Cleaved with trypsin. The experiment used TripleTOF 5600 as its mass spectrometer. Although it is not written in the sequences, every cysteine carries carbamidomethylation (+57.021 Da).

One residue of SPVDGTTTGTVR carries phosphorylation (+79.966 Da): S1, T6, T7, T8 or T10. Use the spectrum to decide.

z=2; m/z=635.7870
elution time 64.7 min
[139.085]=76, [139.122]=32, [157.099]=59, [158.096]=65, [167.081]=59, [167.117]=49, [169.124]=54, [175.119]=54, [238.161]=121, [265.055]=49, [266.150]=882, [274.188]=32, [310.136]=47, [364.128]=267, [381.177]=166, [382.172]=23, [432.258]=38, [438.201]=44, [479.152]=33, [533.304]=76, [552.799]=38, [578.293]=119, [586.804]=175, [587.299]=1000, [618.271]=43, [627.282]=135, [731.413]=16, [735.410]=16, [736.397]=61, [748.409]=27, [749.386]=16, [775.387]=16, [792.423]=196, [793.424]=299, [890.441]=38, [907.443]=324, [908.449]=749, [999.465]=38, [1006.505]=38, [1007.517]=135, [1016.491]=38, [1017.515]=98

A fit to b3 at 364.128, y8 at 792.423 and y9 at 907.443 is obtained with S1 and not with T6. A fit to b3 at 364.128, y8 at 792.423 and y9 at 907.443 is obtained with S1 and not with T7. S1 fits b3 at 364.128, y8 at 792.423 and y9 at 907.443; the alternative, T8, fails to. The modified site is S1, giving S(ph)PVDGTTTGTVR.

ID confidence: high
Matched peaks:
266.150	b3-H3PO4
907.443	y9
364.128	b3
792.423	y8
586.804	parent-H3PO4++
381.177	b4-H3PO4
627.282	parent-NH3++
533.304	y5
167.081	b2-H3PO4
175.119	y1
265.055	b2
438.201	b5-H3PO4
432.258	y4
1006.505	y10
479.152	b4
274.188	y2
735.410	y7
775.387	y8-NH3